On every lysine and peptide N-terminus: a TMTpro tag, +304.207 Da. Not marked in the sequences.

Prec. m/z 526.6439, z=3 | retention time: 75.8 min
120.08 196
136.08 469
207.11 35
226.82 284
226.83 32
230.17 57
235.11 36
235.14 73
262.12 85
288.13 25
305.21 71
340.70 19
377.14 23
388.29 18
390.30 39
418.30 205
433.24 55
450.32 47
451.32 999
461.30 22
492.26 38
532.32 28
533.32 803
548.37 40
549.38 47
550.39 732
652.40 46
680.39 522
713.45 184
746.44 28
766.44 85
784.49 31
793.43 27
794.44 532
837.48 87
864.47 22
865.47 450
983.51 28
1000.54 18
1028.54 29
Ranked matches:
1. IDFNAYVK 0.99
PTMs: only the fixed ones
Formula: C62[13C]14H118N12[15N]4O19
Theoretical neutral mass: 1576.9110 Da
Precursor mass error: -0.7 ppm
Matched intensity: 86%
Marked peaks:
120.08 196 immonium F
136.08 469 immonium Y
207.11 35 int AY-CO
226.82 284 ?
226.83 32 ?
230.17 57 ?
235.11 36 int AY
235.14 73 ?
262.12 85 int FN
288.13 25 ?
305.21 71 cleaved tag
340.70 19 ?
377.14 23 int DFN
388.29 18 ?
390.30 39 a1
418.30 205 b1
433.24 55 ?
450.32 47 ?
451.32 999 y1
461.30 22 ?
492.26 38 ?
532.32 28 ?
533.32 803 b2
548.37 40 ?
549.38 47 ?
550.39 732 y2
652.40 46 a3
680.39 522 b3
713.45 184 y3
746.44 28 ?
766.44 85 a4
784.49 31 y4
793.43 27 ?
794.44 532 b4
837.48 87 a5
864.47 22 ?
865.47 450 b5
983.51 28 ?
1000.54 18 a6
1028.54 29 b6

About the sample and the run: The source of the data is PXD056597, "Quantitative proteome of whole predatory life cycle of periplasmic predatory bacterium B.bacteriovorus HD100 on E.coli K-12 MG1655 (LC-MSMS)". Sample source (organism): Bdellovibrio bacteriovorus HD100. Cleaved with trypsin. These spectra were measured on Orbitrap Fusion Lumos.